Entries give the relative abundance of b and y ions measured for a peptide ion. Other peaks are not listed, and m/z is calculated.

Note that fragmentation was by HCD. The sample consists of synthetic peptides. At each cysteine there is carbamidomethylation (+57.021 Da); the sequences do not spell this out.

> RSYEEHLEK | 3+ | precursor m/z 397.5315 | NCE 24
147.113;37 y1
244.140;5 b2
263.653;23 y4²⁺
276.155;16 y2
328.174;33 y5²⁺
389.239;44 y3
401.678;95 b6²⁺
407.204;35 b3
458.220;33 b7²⁺
522.741;100 b8²⁺
526.298;28 y4
536.246;67 b4
655.341;12 y5
665.289;63 b5
802.348;19 b6

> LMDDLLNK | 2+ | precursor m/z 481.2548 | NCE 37
147.113;24 y1
245.132;13 b2
261.156;100 y2
360.159;3 b3
374.240;38 y3
475.186;23 b4
487.324;21 y4
588.270;3 b5
602.351;16 y5
701.354;2 b6
717.378;54 y6
848.418;30 y7

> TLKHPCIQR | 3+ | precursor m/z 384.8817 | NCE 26
175.119;6 y1
215.139;6 b2
240.650;4 b4²⁺
303.178;6 y2
337.176;100 y5²⁺
343.234;2 b3
369.192;2 b6²⁺
405.706;30 y6²⁺
416.262;20 y3
469.753;32 y7²⁺
480.293;8 b4
526.295;14 y8²⁺
576.292;34 y4
673.345;73 y5
810.404;6 y6

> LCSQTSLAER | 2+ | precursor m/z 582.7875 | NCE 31
175.119;6 y1
274.122;26 b2
304.162;3 y2
361.154;3 b3
375.199;8 y3
488.283;6 y4
526.245;9 y9²⁺
575.315;16 y5
676.362;27 y6
804.421;17 y7
891.453;100 y8
1051.484;10 y9